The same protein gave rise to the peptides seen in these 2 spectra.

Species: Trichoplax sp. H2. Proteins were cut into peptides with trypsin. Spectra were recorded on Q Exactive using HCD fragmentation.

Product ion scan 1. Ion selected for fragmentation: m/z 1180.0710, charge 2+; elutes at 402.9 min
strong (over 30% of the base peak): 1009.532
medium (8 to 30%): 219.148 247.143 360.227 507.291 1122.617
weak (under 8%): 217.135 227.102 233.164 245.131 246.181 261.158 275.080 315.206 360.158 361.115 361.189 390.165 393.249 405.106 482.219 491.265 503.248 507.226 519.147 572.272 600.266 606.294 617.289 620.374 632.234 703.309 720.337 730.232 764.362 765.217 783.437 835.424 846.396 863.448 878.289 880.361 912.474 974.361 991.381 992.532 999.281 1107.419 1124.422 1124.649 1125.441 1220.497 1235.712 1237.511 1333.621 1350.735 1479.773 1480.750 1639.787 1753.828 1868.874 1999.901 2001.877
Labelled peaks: y2 +VK (246.181) | y3 +F (393.249) | y4 +N (507.291) | y5 +L (620.374) | y6 +Y (783.437) | y7 +E (912.474) | y8 +P (1009.532) | y9 +I (1122.617) | y10 +L (1235.712) | y11 +D (1350.735) | y12 +E (1479.773) | y13 +C[Carbamidomethyl] (1639.787) | y14 +N (1753.828) | y15 +D (1868.874) | y16 +M (1999.901) | b2 +VF (247.143) | b3 +I (360.227) | b4 +M (491.265) | b5 +D (606.294) | b6 +N (720.337) | b7 +C[Carbamidomethyl] (880.361) | b9 +ED (1124.422) | b10 +L (1237.511) | b6-17 (703.309) | b9-17 (1107.419) | b10-17 (1220.497) | a2 (219.148) | internal IM-28 (217.135) | internal PE (227.102) | internal FI-28 (233.164) | internal IM (245.131) | internal FI (261.158) | internal NC[Carbamidomethyl] (275.080) | internal IMD (360.158) | internal MDN (361.115) | internal PEY (390.165) | internal C[Carbamidomethyl]ED (405.106) | internal IPEY (503.248) | internal FIMD (507.226) | internal DNC[Carbamidomethyl]E (519.147) | internal PEYLN (617.289) | internal PEYLNF (764.362)
Matches:
* VFIMDNC[Carbamidomethyl]EDLIPEYLNFVK [99%]

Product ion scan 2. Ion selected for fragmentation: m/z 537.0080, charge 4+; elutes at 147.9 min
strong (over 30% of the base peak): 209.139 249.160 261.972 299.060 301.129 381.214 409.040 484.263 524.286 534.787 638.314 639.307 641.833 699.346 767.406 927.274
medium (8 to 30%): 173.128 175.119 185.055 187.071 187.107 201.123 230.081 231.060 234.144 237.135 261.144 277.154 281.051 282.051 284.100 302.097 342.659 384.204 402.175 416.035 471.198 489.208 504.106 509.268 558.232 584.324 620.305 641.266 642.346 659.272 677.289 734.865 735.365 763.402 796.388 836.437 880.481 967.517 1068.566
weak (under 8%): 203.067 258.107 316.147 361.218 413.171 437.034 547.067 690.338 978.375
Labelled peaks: y1 +R (175.119) | y3 +VS (361.218) | y4 +Y (524.286) | y5 +D (639.307) | y6 +K (767.406) | y6^2+ (384.204) | y7 +L (880.481) | y8 +S (967.517) | y8^2+ (484.263) | y9 +T (1068.566) | y9^2+ (534.787) | y10^2+ +V (584.324) | y11^2+ +D (641.833) | y12^2+ +D (699.346) | y13^2+ +A (734.865) | b2 +YH (301.129) | b3 +T (402.175) | b4 +S (489.208) | b6 +ST (677.289) | b9 +ADD (978.375) | y12-18^2+ (690.338) | b4-18 (471.198) | b5-18 (558.232) | b6-18 (659.272) | internal VT-28 (173.128) | internal AD (187.071) | internal VS (187.107) | internal VT (201.123) | internal DD-28 (203.067) | internal DD (231.060) | internal ADD (302.097) | internal DVT (316.147) | y13^2+ iso1 (735.365)
Matches:
* YHTSSTADDVTSLKDYVSR [99%]

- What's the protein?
  Hsp90 (TRIADDRAFT_57068, B3S0J1, Trichoplax adhaerens).

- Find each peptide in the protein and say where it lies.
  VFIMDNCEDLIPEYLNFVK (360-378), YHTSSTADDVTSLKDYVSR (457-475).

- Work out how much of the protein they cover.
  The protein has 722 residues and they cover 38 of them (5%).